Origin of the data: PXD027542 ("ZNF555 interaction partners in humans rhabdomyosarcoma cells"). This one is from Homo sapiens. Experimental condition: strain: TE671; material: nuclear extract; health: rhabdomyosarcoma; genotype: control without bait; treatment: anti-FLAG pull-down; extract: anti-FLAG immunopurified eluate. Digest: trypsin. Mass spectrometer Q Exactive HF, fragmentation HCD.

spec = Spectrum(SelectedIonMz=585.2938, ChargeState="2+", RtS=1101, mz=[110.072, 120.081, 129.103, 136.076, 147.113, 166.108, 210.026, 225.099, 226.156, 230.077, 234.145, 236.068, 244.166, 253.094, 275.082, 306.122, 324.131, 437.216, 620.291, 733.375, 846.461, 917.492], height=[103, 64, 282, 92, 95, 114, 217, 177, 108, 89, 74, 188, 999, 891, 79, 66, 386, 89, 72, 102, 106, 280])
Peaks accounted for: immonium H (110.072), y1-H2O (129.103), y1 (147.113), a2 (225.099), y2 (234.145), b2 (253.094), b3-H2O (306.122), b3 (324.131), b4 (437.216), y5 (620.291), y6 (733.375), y7 (846.461), y8 (917.492)
Best hit: DHALLEEQSK [0.99]
Formula: C49H80N14O19; Theoretical neutral mass: 1168.5724 Da; Intensity explained: 58%; Bond coverage: 6 of 9; Protein match: Alpha-actinin-4 (ACTN4, O43707); Observed mass: 1168.573 Da; Order not shown by the fragments: D1-H2, E6-Q8